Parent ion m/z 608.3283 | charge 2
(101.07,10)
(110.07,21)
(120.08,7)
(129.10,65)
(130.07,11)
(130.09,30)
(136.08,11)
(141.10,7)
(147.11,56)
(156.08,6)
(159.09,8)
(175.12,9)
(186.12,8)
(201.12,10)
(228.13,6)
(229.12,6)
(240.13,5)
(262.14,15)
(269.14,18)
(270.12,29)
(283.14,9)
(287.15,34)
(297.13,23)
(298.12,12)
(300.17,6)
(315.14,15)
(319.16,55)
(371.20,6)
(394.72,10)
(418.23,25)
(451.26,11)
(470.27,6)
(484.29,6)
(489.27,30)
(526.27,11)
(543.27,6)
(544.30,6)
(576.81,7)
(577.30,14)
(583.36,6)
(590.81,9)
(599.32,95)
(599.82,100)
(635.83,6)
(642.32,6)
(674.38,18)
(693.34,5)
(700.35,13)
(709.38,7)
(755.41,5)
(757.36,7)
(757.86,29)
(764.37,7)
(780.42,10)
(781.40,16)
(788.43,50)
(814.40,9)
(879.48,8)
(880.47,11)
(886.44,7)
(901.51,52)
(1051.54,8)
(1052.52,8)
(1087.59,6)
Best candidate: QWINK(+57.02)AVGDK - fairly high
Modified residues: carbamidomethylation on K5 | Formula: C54H86N16O16 | Bond coverage: 9 of 9 | Precursor neutral mass: 1214.642 Da
Labelled peaks:
* 147.11 = y(1)
* 262.14 = y(2)
* 319.16 = y(3)
* 418.23 = y(4)
* 489.27 = y(5)
* 674.38 = y(6)
* 788.43 = y(7)
* 394.72 = y(7)^2
* 901.51 = y(8)
* 451.26 = y(8)^2
* 1087.59 = y(9)
* 544.30 = y(9)^2
* 315.14 = b(2)
* 129.10 = y(1)-H2O
* 130.09 = y(1)-NH3
* 297.13 = b(2)-H2O
* 298.12 = b(2)-NH3
* 709.38 = b(5)-H2O
* 780.42 = b(6)-H2O
* 781.40 = b(6)-NH3
* 879.48 = b(7)-H2O
* 880.47 = b(7)-NH3
* 1051.54 = b(9)-H2O
* 1052.52 = b(9)-NH3
* 526.27 = b(9)-H2O^2
* 101.07 = a(1)
* 287.15 = a(2)
* 599.32 = precursor-H2O^2
* 599.82 = precursor-NH3^2
* 228.13 = int. IN
* 300.17 = int. NK(+57.02)
* 371.20 = int. NK(+57.02)A
* 470.27 = int. NK(+57.02)AV
* 484.29 = int. INK(+57.02)A
* 159.09 = imm(W)

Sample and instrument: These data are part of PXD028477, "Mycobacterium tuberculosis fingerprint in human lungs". Organisms in this study: Homo sapiens and Mycobacterium tuberculosis H37Rv. Sample conditions: material: exhaled breath condensate; extract: total protein, trypsin digest. Proteolysis: trypsin. Mass spectrometer: Q Exactive HF-X.